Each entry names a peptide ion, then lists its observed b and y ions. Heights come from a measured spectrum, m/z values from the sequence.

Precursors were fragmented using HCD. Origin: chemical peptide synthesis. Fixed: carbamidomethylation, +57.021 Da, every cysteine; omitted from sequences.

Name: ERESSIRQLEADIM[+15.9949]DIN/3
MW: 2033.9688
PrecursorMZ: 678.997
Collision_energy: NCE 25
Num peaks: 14
133.061 190 y1
246.145 27 y2
361.172 11 y3
415.194 3 b3
508.207 10 y4
550.296 31 b9^2+
614.818 69 b10^2+
650.336 65 b11^2+
667.324 4 y11^2+
707.850 238 b12^2+
764.392 357 b13^2+
837.909 220 b14^2+
895.423 999 b15^2+
951.965 342 b16^2+

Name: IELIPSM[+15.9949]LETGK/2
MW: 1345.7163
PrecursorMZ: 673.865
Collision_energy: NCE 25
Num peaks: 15
147.113 17 y1
204.134 6 y2
243.134 282 b2
305.182 7 y3
356.218 607 b3
439.718 117 y8^2+
469.302 144 b4
496.260 20 y9^2+
552.802 7 y10^2+
694.344 8 y6
781.376 8 y7
878.429 999 y8
991.513 82 y9
1104.597 83 y10
1233.640 5 y11

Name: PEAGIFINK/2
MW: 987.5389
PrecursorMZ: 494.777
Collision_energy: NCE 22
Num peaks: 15
147.113 239 y1
227.103 999 b2
261.156 217 y2
261.158 217 y4^2+
298.140 247 b3
355.161 60 b4
374.240 52 y3
468.245 314 b5
521.308 211 y4
615.314 226 b6
691.414 247 y6
728.398 129 b7
762.451 985 y7
842.441 93 b8
891.493 318 y8

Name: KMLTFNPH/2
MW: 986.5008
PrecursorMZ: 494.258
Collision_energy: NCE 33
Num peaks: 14
156.077 753 y1
253.130 999 y2
260.143 69 b2
311.175 6 b5^2+
367.172 87 y3
373.227 55 b3
474.274 21 b4
514.241 79 y4
615.289 123 y5
621.343 21 b5
728.373 155 y6
735.386 36 b6
832.439 10 b7
859.413 81 y7

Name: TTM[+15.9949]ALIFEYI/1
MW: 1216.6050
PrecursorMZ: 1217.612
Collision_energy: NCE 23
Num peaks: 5
534.259 656 b5
647.343 788 b6
794.412 325 b7
923.454 999 b8
1086.518 620 b9

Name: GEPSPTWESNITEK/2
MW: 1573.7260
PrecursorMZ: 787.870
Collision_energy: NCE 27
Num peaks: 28
147.113 18 y1
187.071 45 b2
276.155 17 y2
284.124 23 b3
371.156 50 b4
377.203 49 y3
468.209 6 b5
490.287 8 y4
503.746 5 y8^2+
554.269 6 y9^2+
569.257 18 b6
602.796 654 y10^2+
604.330 14 y5
646.312 73 y11^2+
691.362 67 y6
694.838 999 y12^2+
755.336 11 b7
759.360 3 y13^2+
820.405 77 y7
884.378 6 b8
1006.484 79 y8
1107.532 40 y9
1198.537 4 b11
1204.584 239 y10
1291.616 41 y11
1299.585 1 b12
1388.669 45 y12
1428.628 1 b13

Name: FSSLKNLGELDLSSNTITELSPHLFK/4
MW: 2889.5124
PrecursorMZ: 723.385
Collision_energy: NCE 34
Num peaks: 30
147.113 318 y1
235.108 377 b2
294.181 355 y2
322.140 102 b3
407.265 135 y3
435.224 122 b4
488.759 141 b9^2+
525.279 49 y14^3+
536.295 108 y9^2+
544.324 193 y4
563.319 74 b5
602.814 186 b11^2+
641.377 739 y5
659.356 107 b12^2+
677.362 171 b6
700.383 85 y12^2+
728.409 645 y6
787.415 116 y14^2+
790.446 151 b7
841.493 377 y7
847.467 194 b8
958.012 67 y17^2+
970.536 502 y8
976.510 399 b9
1022.534 71 y18^2+
1071.583 999 y9
1184.667 201 y10
1204.621 208 b11
1285.715 86 y11
1486.790 54 y13

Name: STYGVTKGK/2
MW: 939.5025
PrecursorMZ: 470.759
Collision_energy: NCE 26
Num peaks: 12
147.113 278 y1
189.087 401 b2
204.134 77 y2
332.229 82 y3
376.719 758 y7^2+
409.172 80 b4
427.243 145 y8^2+
433.277 267 y4
532.345 137 y5
589.367 945 y6
752.430 999 y7
794.404 104 b8